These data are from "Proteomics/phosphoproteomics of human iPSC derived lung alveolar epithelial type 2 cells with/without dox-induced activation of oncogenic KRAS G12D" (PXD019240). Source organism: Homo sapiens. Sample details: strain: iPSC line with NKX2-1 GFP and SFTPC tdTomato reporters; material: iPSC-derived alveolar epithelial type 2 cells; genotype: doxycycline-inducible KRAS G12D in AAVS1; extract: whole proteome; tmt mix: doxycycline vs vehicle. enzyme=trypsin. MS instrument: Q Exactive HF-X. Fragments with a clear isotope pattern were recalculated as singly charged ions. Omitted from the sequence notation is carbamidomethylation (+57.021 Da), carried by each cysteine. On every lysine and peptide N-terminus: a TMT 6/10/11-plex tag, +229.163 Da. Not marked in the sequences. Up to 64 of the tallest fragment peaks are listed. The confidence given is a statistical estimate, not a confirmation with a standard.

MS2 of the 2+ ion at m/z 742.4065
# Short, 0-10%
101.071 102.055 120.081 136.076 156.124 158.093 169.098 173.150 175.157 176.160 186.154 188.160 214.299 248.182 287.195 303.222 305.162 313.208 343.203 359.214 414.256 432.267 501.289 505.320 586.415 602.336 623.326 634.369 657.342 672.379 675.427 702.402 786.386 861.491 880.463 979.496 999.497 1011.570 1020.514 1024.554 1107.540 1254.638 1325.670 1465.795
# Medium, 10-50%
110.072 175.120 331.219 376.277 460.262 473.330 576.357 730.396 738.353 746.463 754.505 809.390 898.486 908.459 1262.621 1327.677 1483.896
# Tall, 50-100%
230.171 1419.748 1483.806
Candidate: TEYDAVAEK
Estimated confidence: high, 99%
Modifications: only the fixed ones | Calculated mass: 1482.7972 Da | Precursor mass error: +0.9 ppm | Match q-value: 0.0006 | Protein's organism: Homo sapiens | Measured neutral mass: 1482.798 Da | Stretches of unproven order: none
Peak annotations: imm E = 102.06; imm Y = 136.08; whole tag = 230.17; a1 = 303.22; b1 = 331.22; y1 = 376.28; a2 = 432.27; b2 = 460.26; y2 = 505.32; y3 = 576.36; b3 = 623.33; y4 = 675.43; b4 = 738.35; y5 = 746.46; b5 = 809.39; y6 = 861.49; a6 = 880.46; b6 = 908.46; b7 = 979.50; y7 = 1024.55; precursor = 1483.81